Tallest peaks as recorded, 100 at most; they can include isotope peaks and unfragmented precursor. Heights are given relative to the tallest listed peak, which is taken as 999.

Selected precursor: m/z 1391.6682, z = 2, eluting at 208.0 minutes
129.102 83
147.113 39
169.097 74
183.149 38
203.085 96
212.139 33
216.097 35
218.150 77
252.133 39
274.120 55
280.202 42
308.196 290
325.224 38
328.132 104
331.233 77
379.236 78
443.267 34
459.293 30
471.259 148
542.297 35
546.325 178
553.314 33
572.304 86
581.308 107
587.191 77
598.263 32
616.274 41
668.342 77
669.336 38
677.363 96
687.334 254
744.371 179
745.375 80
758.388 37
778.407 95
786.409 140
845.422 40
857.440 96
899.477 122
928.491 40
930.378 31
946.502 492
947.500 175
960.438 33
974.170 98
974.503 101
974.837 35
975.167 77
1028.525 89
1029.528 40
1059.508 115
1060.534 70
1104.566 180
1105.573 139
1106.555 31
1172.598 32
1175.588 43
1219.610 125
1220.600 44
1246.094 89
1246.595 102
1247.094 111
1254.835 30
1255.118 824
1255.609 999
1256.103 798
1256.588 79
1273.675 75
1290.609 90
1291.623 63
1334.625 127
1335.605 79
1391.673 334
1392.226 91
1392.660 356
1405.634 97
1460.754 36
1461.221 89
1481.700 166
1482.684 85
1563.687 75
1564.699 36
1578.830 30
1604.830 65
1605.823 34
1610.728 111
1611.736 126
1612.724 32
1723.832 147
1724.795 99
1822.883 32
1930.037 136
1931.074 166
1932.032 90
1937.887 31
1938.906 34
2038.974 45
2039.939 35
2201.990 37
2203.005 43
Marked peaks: 129.102 -> y1-H2O, 147.113 -> y1, 169.097 -> AP internal, 203.085 -> b2, 216.097 -> SQ internal, 218.150 -> y2, 274.120 -> b3, 308.196 -> PPI internal, 331.233 -> y3, 379.236 -> APPI internal, 459.293 -> y4, 471.259 -> PPIY internal, 546.325 -> y5, 553.314 -> a6, 572.304 -> PPIYT internal, 581.308 -> b6, 616.274 -> PATMSQ internal, 677.363 -> y6, 687.334 -> PPIYTD internal, 744.371 -> b7, 745.375 -> b7 isotope, 778.407 -> y7, 845.422 -> b8, 928.491 -> y9-H2O, 946.502 -> y9, 947.500 -> y9 isotope, 960.438 -> b9, 1059.508 -> b10, 1104.566 -> y11, 1105.573 -> y11 isotope, 1172.598 -> b11, 1219.610 -> y12, 1246.094 -> y23-H2O^2, 1246.595 -> y23-H2O^2 isotope, 1247.094 -> y23-H2O^2 2nd isotope, 1255.118 -> y23^2, 1255.609 -> y23^2 isotope, 1256.103 -> y23^2 2nd isotope, 1290.609 -> y24^2, 1334.625 -> y13, 1391.673 -> prec^2, 1481.700 -> y14, 1610.728 -> y15, 1611.736 -> y15 isotope, 1723.832 -> y16, 1822.883 -> y17, 1937.887 -> y18, 1938.906 -> y18 isotope, 2038.974 -> y19, 2201.990 -> y20, 2203.005 -> y20 isotope
Top candidate: AMAPPIYTDVLEFDDGTPATMSQIAK
Match confidence: confident
Competing matches: none in contention
Calculated mass: 2781.3241 Da; Intensity explained: 69%; Protein: Cytochrome c1, heme protein, mitochondrial (CYC1, P08574); Taxon: Homo sapiens; Measured neutral mass: 2781.322 Da; Order not fixed by the main ion series: A1-M2, P4-I6, G16-T17, P18-A19

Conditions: Taxonomy: Homo sapiens. Conditions of this sample: method: Q Exactive, LC-MS/MS. Fragmentation method: HCD.